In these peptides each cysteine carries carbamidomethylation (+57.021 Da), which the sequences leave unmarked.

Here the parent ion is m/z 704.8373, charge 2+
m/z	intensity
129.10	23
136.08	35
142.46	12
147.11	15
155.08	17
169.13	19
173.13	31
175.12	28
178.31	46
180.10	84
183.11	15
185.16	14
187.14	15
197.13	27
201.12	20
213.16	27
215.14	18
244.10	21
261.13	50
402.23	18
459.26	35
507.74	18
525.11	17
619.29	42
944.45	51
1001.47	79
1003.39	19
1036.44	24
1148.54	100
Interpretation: IM(+15.99)FGPDICGPGTK, 99%
Mods: oxidation on M2
Elemental formula: C61H97N15O19S2
Precursor error: +5.2 ppm
Explained intensity: 50%
Precursor neutral mass: 1407.660 Da
Peak labels:
  147.11 y1
  402.23 y4
  459.26 y5
  619.29 y6
  944.45 y9
  1001.47 y10
  1148.54 y11
  261.13 b2
  129.10 y1-H2O
  197.13 b2-CH4SO
  155.08 int GP

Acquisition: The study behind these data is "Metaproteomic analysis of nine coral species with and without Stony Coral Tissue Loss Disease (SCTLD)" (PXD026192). Coral skeleton with tissue was lysed in 5% SDS by brushing and tip sonication, then reduced (DTT), alkylated (CAA) and trypsin-digested on micro S-traps; label-free bottom-up LC-MS/MS on an Orbitrap Fusion Lumos. Conditions of this sample: organism: Colpophyllia natans; material: coral nubbin (tissue with skeleton). The proteins were cleaved with trypsin. For these measurements the instrument was Orbitrap Fusion Lumos.